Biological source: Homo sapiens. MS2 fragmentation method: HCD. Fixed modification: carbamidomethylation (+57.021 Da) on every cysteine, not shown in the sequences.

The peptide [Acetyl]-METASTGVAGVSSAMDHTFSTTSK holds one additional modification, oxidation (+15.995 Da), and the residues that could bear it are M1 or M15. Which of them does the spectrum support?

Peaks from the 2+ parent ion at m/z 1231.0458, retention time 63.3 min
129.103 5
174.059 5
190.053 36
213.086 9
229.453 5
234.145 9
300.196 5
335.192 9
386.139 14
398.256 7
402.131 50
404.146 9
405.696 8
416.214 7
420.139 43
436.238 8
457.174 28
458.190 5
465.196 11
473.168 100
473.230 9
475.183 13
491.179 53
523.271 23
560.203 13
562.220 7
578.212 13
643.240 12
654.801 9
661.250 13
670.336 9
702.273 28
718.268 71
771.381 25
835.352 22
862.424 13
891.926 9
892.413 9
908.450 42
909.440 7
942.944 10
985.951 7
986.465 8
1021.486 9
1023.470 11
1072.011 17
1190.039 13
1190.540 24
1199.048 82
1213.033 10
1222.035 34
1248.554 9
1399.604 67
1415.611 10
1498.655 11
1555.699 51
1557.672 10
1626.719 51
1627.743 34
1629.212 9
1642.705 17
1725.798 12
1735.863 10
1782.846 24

Supporting ion data: b4+ at 491.179, y13+ at 1399.604 and y15+ at 1555.699. Fit: M1, not M15. The modified residue is M1: [Acetyl]-M[Oxidation]ETASTGVAGVSSAMDHTFSTTSK.

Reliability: 99%
What each peak is:
y2+	234.145
y3+	335.192
y4+	436.238
y5+	523.271
y6+	670.336
y7+	771.381
y8+	908.450
y9+	1023.470
y13+	1399.604
y14+	1498.655
y15+	1555.699
y16+	1626.719
y17+	1725.798
y18+	1782.846
y18++	891.926
y20++	985.951
y21++	1021.486
y22++	1072.011
b1+	190.053
b3+	420.139
b4+	491.179
b5+	578.212
b8+	835.352
y1-H2O+	129.103
b3-H2O+	402.131
b4-H2O+	473.168
b5-H2O+	560.203
b6-H2O+	661.250
b7-H2O+	718.268
precursor-CH4SO++	1199.048
precursor-H2O++	1222.035